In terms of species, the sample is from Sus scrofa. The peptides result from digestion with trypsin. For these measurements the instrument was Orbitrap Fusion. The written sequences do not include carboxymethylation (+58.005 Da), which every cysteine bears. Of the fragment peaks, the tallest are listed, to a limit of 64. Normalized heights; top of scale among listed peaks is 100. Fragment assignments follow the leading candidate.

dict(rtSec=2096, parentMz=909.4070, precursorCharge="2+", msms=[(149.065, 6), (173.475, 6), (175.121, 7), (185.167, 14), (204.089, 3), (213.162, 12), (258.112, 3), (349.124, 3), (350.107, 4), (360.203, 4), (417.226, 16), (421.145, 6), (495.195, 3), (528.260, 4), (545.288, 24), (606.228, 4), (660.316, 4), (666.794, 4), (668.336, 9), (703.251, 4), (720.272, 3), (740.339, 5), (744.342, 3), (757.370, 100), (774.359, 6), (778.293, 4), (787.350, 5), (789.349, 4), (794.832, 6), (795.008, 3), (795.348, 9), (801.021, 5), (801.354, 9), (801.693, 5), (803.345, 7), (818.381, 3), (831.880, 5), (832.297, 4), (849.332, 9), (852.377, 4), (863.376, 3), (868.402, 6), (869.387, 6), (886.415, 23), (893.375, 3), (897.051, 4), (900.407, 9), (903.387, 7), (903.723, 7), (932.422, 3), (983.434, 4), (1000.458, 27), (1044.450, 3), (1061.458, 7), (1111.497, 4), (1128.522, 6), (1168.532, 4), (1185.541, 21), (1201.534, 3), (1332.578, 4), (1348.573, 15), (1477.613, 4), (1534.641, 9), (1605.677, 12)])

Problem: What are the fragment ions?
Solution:
175.12	y1
360.20	y3
417.23	y4
545.29	y5
660.32	y6
757.37	y7
886.42	y8
1000.46	y9
1128.52	y10
1185.54	y11
1348.57	y12
1477.61	y13
1534.64	y14
1605.68	y15
803.35	y15(2+)
213.16	b2
818.38	b8
932.42	b9
528.26	y5-17
740.34	y7-17
868.40	y8-18
869.39	y8-17
983.43	y9-17
1111.50	y10-17
794.83	y15-17(2+)
801.35	b8-17
1044.45	b10-17
185.17	a2
900.41	parent-18(2+)
258.11	int(AGE)
349.12	int(M(+31.99)GQ)
350.11	int(GEM(+31.99))
421.15	int(AGEM(+31.99))

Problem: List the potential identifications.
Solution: LVAGEM(+31.99)GQNEPDQGGQR
Est. probability: 0.90